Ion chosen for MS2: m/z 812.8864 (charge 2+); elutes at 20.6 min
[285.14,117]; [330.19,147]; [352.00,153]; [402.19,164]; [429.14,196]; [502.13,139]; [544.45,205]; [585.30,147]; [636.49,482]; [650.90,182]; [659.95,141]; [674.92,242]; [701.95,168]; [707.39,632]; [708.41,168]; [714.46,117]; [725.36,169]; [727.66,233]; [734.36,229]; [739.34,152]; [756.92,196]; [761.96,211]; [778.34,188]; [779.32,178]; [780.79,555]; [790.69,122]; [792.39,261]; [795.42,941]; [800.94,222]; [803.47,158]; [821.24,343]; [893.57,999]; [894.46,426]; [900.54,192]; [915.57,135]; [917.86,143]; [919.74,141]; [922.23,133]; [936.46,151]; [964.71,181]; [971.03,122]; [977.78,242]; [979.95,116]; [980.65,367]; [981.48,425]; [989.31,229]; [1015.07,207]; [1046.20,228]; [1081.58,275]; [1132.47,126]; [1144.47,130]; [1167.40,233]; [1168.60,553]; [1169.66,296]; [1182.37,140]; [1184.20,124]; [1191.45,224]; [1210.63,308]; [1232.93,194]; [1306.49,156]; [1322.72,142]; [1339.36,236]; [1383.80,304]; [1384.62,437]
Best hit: LQSQSTSN[Deamidated]AASM[Oxidation]VQR
Confidence: very likely
Could also be: -
Molecular formula: C63H109N21O27S
Precursor mass error: +3.7 ppm
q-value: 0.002
Residues the ladder does not order: L1-Q2, S3-Q4, S11-M12, Q14-R15
Annotation: 402.19 y3 +VQR, 636.49 y5 +SM[Oxidation], 707.39 y6 +A, 778.34 y7 +A, 893.57 y8 +N[Deamidated], 980.65 y9 +S, 1081.58 y10 +T, 1168.60 y11 +S, 1383.80 y13 +SQ, 544.45 b5, 1322.72 b13, 714.46 b7-H2O, 900.54 b9-H2O, 708.41 y6 isotope, 894.46 y8 isotope, 1169.66 y11 isotope

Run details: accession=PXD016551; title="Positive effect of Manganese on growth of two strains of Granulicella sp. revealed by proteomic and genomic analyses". The origin of the sample is Granulicella sp. Experimental condition: strain: WH15; genome: CP042596; material: cells (cytosolic protein extract); time: day 4 of growth; medium: PSYL5 medium. Digestion enzyme: trypsin. Fragmentation was carried out by CID, with LTQ Orbitrap Velos as the instrument. Fragment tolerance: 0.5 m/z.